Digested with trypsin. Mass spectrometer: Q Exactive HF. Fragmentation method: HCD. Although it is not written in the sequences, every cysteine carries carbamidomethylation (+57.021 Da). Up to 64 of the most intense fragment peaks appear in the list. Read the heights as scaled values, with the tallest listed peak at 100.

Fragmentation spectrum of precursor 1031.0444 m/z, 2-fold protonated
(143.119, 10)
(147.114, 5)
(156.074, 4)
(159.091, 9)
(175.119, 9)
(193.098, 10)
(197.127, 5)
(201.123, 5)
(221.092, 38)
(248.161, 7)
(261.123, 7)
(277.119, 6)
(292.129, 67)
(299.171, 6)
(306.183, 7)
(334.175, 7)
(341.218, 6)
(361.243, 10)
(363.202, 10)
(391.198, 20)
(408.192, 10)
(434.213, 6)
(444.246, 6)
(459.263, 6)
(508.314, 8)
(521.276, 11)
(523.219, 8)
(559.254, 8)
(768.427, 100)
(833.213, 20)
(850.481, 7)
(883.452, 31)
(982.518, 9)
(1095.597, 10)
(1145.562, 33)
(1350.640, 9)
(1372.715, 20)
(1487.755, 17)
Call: GYAVLANGGYLVDPYFITK
Est. probability: 99%
Mods: none
Mass error: +6.0 ppm
Intensity explained: 69%
Backbone bonds with an ion: 12 of 18
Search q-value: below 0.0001
Neutral mass: 2060.074 Da
What each peak is: {"y(1)": 147.114, "a(2)": 193.098, "b(2)": 221.092, "y(2)": 248.161, "internal PY": 261.123, "b(3)": 292.129, "internal LAN": 299.171, "internal YAV": 334.175, "y(3)": 361.243, "a(4)": 363.202, "b(4)": 391.198, "internal PYF": 408.192, "y(4)": 508.314, "internal PYFI": 521.276, "internal DPYF": 523.219, "y(6)": 768.427, "y(7)": 883.452, "y(8)": 982.518, "y(9)": 1095.597, "y(12)": 1372.715}